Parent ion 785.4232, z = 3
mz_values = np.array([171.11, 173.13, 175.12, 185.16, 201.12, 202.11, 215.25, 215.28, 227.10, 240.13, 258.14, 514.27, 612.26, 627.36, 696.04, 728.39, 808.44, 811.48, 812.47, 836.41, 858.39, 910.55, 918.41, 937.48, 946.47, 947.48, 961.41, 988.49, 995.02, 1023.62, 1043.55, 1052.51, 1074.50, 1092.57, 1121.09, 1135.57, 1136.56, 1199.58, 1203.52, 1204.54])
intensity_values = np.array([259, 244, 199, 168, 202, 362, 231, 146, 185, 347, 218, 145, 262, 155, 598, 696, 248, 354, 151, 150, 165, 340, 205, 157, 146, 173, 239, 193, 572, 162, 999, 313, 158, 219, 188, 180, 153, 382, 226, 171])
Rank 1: RAGEMTADEIEKLVAIIQNPR, probable, 90%
Formula: C100H172N30O33S
Calculated monoisotopic mass: 2353.2424 Da
Precursor error: +2.3 ppm
Bond coverage: 9 of 20
Protein match: 40S ribosomal protein S18 (Esi_0174_0006, D8LGL2)
Organism: Ectocarpus siliculosus
Precursor neutral mass: 2353.248 Da
Fragment matches:
m/z 175.12: y1
m/z 514.27: y4
m/z 627.36: y5
m/z 811.48: y7
m/z 910.55: y8
m/z 961.41: b9
m/z 1023.62: y9
m/z 1074.50: b10
m/z 1203.52: b11

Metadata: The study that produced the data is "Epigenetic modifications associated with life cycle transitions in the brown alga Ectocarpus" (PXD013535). This sample is of Ectocarpus siliculosus origin. Recorded for this sample: strain: Ec32; material: histones from isolated nuclei; extract: acid-extracted histones, SDS-PAGE gel band, protease digest. Enzyme: trypsin. Instrument = Q Exactive HF-X; fragmentation = HCD.